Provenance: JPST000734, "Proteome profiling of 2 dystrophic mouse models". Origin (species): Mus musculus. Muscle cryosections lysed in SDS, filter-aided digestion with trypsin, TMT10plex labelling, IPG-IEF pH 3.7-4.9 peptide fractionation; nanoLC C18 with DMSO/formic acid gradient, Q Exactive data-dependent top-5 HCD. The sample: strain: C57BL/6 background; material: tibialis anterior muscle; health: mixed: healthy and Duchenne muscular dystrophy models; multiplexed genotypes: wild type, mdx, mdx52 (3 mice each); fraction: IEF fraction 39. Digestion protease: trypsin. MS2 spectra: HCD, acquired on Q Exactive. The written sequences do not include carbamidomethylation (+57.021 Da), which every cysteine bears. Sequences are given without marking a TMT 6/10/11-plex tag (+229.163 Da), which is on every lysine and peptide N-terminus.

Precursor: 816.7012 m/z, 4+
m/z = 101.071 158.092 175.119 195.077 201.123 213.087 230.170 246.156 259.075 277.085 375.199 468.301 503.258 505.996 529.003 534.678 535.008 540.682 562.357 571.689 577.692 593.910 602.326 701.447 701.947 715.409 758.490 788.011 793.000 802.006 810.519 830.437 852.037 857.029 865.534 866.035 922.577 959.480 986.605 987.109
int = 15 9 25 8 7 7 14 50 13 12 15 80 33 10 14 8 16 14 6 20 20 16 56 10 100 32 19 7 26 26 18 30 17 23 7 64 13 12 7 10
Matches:
1) KKLETDISQIQGEM(ox)EDIVQEAR (firm)
PTMs: oxidation on M14
Molecular formula: C131[13C]12H242N33[15N]3O47S
Calculated mass: 3262.7687 Da
Intensity explained: 84%
Bonds covered: 15 of 21
Order not fixed by the main ion series: K1-E4, T5-D6, G12-M14
Fragment matches:
701.947  b6^2+
468.301  b6^3+
866.035  b9^2+
602.326  y5
246.156  y2
503.258  y4
715.409  y6
830.437  y7
802.006  b8^2+
793.000  b8-18^2+
175.119  y1
857.029  b9-18^2+
577.692  b9^3+
758.490  b7^2+
535.008  b8^3+
593.910  b4^2+
375.199  y3
101.071  imm. Q
230.170  cleaved tag
259.075  internal EM(ox)-18
922.577  b10^2+
277.085  internal EM(ox)
959.480  y8
505.996  b7^3+
987.109  b11^2+ isotope
158.092  y1-17
986.605  b11^2+
201.123  internal IS